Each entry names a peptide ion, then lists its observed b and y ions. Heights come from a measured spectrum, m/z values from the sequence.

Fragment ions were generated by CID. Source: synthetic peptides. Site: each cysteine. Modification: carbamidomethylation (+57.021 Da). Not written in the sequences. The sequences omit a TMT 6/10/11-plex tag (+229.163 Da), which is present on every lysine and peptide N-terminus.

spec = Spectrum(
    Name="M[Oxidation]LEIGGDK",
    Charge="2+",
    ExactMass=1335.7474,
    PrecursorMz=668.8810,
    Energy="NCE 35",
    mz_values=[359.718, 376.276, 377.206, 490.290, 491.303, 548.324, 605.346, 619.332, 718.430, 732.416, 789.438, 846.459, 847.472, 960.556, 961.486],
    intensity_values=[2, 100, 24, 6, 4, 8, 33, 25, 34, 16, 6, 3, 15, 24, 69],
    ann=["y5^2+", "y1", "b1", "b2", "y2", "y3", "y4", "b3", "y5", "b4", "b5", "b6", "y6", "y7", "b7"]
)

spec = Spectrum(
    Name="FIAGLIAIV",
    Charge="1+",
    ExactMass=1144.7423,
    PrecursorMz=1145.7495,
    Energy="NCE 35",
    mz_values=[377.239, 490.323, 561.360, 585.397, 618.381, 731.465, 844.549, 915.586, 1028.671],
    intensity_values=[2, 3, 7, 8, 8, 25, 42, 63, 100],
    ann=["b1", "b2", "b3", "y6", "b4", "b5", "b6", "b7", "b8"]
)

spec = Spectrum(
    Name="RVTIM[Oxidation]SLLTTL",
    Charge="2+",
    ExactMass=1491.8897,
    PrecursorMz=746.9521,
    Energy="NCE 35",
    mz_values=[233.150, 334.197, 386.271, 423.757, 467.273, 485.340, 523.815, 580.357, 586.387, 630.881, 647.397, 681.405, 699.471, 794.433, 846.507, 907.517, 933.539, 1046.623, 1159.707, 1260.755, 1361.802],
    intensity_values=[5, 4, 5, 1, 6, 1, 46, 96, 6, 100, 8, 72, 11, 2, 8, 2, 3, 21, 31, 9, 1],
    ann=["y2", "y3", "b1", "b5^2+", "b6^2+", "b2", "b7^2+", "b8^2+", "b3", "b9^2+", "y6", "b10^2+", "b4", "y7", "b5", "y8", "b6", "b7", "b8", "b9", "b10"]
)

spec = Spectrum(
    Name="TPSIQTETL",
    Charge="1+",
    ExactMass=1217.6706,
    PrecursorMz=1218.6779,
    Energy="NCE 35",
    mz_values=[515.303, 591.298, 628.387, 704.383, 756.445, 857.493, 888.467, 986.536, 1087.583],
    intensity_values=[13, 2, 30, 2, 45, 31, 52, 100, 72],
    ann=["b3", "y5", "b4", "y6", "b5", "b6", "y8", "b7", "b8"]
)

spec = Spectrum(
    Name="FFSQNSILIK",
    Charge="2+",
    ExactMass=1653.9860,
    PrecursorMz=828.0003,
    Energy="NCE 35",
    mz_values=[376.276, 377.239, 489.360, 522.834, 524.307, 602.444, 611.339, 639.885, 715.528, 739.398, 802.560, 853.441, 916.603, 940.473, 1044.661, 1053.557, 1131.693, 1166.641, 1278.762, 1279.725],
    intensity_values=[100, 48, 54, 5, 41, 82, 29, 1, 30, 36, 37, 39, 46, 49, 25, 69, 51, 94, 71, 84],
    ann=["y1", "b1", "y2", "y7^2+", "b2", "y3", "b3", "y9^2+", "y4", "b4", "y5", "b5", "y6", "b6", "y7", "b7", "y8", "b8", "y9", "b9"]
)

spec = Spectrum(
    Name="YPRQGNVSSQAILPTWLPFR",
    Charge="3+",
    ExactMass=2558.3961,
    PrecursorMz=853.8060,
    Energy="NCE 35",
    mz_values=[359.705, 393.234, 419.240, 458.756, 473.259, 490.286, 515.298, 522.793, 532.324, 566.309, 609.825, 646.387, 671.388, 673.854, 709.373, 714.904, 718.404, 758.420, 765.915, 774.446, 807.954, 819.451, 822.457, 831.467, 870.983, 893.486, 916.504, 921.507, 945.510, 957.515, 1014.547, 1029.588, 1035.566, 1044.579, 1071.089, 1084.092, 1131.611, 1142.672, 1193.149, 1213.709, 1218.643, 1341.768, 1346.701, 1417.739, 1428.800, 1515.832, 1530.823, 1643.907],
    intensity_values=[2, 8, 8, 8, 5, 2, 7, 3, 6, 6, 7, 2, 2, 38, 95, 3, 17, 9, 60, 5, 12, 15, 94, 10, 3, 2, 100, 9, 2, 2, 10, 35, 3, 2, 17, 28, 2, 17, 2, 9, 5, 2, 1, 3, 2, 2, 5, 6],
    ann=["y5^2+", "b1", "y3", "y7^2+", "b6^2+", "b2", "y8^2+", "b7^2+", "y4", "b8^2+", "b9^2+", "b3", "y11^2+", "b10^2+", "b11^2+", "y12^2+", "y5", "y13^2+", "b12^2+", "b4", "y14^2+", "y6", "b13^2+", "b5", "b14^2+", "y16^2+", "y7", "b15^2+", "b6", "y17^2+", "b16^2+", "y8", "y18^2+", "b7", "b17^2+", "y19^2+", "b8", "y9", "b19^2+", "y10", "b9", "y11", "b10", "b11", "y12", "y13", "b12", "b13"]
)

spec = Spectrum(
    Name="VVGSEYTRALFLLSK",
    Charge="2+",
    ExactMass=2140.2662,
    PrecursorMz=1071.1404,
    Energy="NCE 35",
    mz_values=[329.239, 376.276, 428.307, 463.308, 485.328, 561.311, 572.361, 576.392, 588.887, 639.411, 653.372, 689.476, 701.403, 720.942, 726.906, 783.448, 785.464, 828.980, 836.544, 839.990, 857.490, 864.466, 883.506, 907.025, 949.628, 965.514, 1020.665, 1121.615, 1176.767, 1192.652, 1277.814, 1305.736, 1440.878, 1452.805, 1565.889, 1569.920, 1656.952, 1678.973, 1713.974, 1766.005, 1813.042],
    intensity_values=[17, 36, 13, 45, 9, 4, 8, 32, 8, 8, 8, 36, 26, 30, 21, 17, 9, 15, 47, 13, 19, 15, 60, 30, 26, 13, 100, 21, 17, 9, 21, 25, 21, 25, 28, 8, 9, 36, 26, 21, 34],
    ann=["b1", "y1", "b2", "y2", "b3", "b8^2+", "b4", "y3", "y8^2+", "y9^2+", "b10^2+", "y4", "b5", "y10^2+", "b11^2+", "b12^2+", "y11^2+", "y12^2+", "y5", "b13^2+", "y13^2+", "b6", "b14^2+", "y14^2+", "y6", "b7", "y7", "b8", "y8", "b9", "y9", "b10", "y10", "b11", "b12", "y11", "y12", "b13", "y13", "b14", "y14"]
)

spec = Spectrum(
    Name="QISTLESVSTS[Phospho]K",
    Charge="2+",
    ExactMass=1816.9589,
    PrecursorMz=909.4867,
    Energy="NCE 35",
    mz_values=[358.229, 376.276, 459.231, 471.313, 523.752, 543.274, 558.345, 580.294, 630.818, 644.322, 659.393, 674.334, 730.876, 731.354, 772.477, 830.422, 901.519, 917.454, 988.551, 1046.497, 1087.620, 1159.581, 1174.652, 1260.629, 1275.699, 1347.661, 1442.698, 1460.745],
    intensity_values=[10, 29, 1, 11, 17, 100, 5, 4, 22, 3, 8, 2, 4, 13, 13, 16, 9, 6, 6, 2, 13, 4, 11, 3, 1, 4, 4, 3],
    ann=["b1", "y1", "y6^2+", "b2", "y7^2+", "y2", "b3", "y8^2+", "y9^2+", "y3", "b4", "y10^2+", "y11^2+", "y4", "b5", "y5", "b6", "y6", "b7", "y7", "b8", "y8", "b9", "y9", "b10", "y10", "b11", "y11"]
)

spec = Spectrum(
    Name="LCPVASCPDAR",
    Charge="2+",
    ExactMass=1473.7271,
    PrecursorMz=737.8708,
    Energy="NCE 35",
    mz_values=[246.156, 343.254, 458.236, 503.285, 566.747, 618.266, 699.406, 705.298, 770.443, 776.336, 857.475, 875.404, 972.457, 1017.506, 1114.559, 1132.487, 1229.586, 1300.623],
    intensity_values=[36, 12, 2, 21, 2, 2, 9, 8, 11, 5, 7, 1, 37, 15, 1, 26, 100, 5],
    ann=["y2", "b1", "y4", "b2", "y10^2+", "y5", "b4", "y6", "b5", "y7", "b6", "y8", "y9", "b7", "b8", "y10", "b9", "b10"]
)

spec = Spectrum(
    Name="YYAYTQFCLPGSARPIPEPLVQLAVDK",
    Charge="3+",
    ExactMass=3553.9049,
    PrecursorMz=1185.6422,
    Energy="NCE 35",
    mz_values=[376.276, 393.234, 451.779, 491.303, 501.313, 556.297, 557.855, 590.371, 606.382, 627.334, 661.408, 719.429, 774.492, 790.397, 824.498, 891.445, 902.551, 938.067, 954.469, 981.583, 1001.619, 1002.996, 1010.094, 1019.504, 1058.620, 1059.538, 1108.064, 1114.703, 1115.162, 1166.572, 1172.585, 1195.177, 1211.756, 1221.112, 1268.712, 1277.654, 1326.603, 1332.741, 1340.799, 1383.265, 1437.851, 1439.687, 1447.759, 1464.796, 1483.278, 1500.315, 1532.812, 1536.740, 1550.936, 1581.847, 1590.325, 1593.761, 1647.988, 1680.793, 1751.830, 1962.159],
    intensity_values=[38, 12, 3, 13, 1, 16, 3, 10, 1, 31, 10, 5, 8, 22, 4, 16, 16, 6, 21, 14, 16, 8, 12, 18, 83, 42, 10, 12, 26, 30, 18, 19, 34, 6, 36, 10, 26, 21, 8, 42, 14, 42, 6, 38, 22, 17, 22, 9, 6, 14, 100, 3, 12, 5, 3, 3],
    ann=["y1", "b1", "y6^2+", "y2", "y7^2+", "b2", "y8^2+", "y3", "y9^2+", "b3", "y4", "y11^2+", "y5", "b4", "y13^2+", "b5", "y6", "y15^2+", "b14^2+", "y16^2+", "y7", "b15^2+", "y17^2+", "b6", "y18^2+", "b16^2+", "b17^2+", "y8", "y19^2+", "b7", "b18^2+", "y20^2+", "y9", "b19^2+", "y21^2+", "b20^2+", "b8", "y22^2+", "y10", "y23^2+", "y11", "b9", "b23^2+", "y24^2+", "b24^2+", "y25^2+", "b25^2+", "b10", "y12", "y26^2+", "b26^2+", "b11", "y13", "b12", "b13", "y16"]
)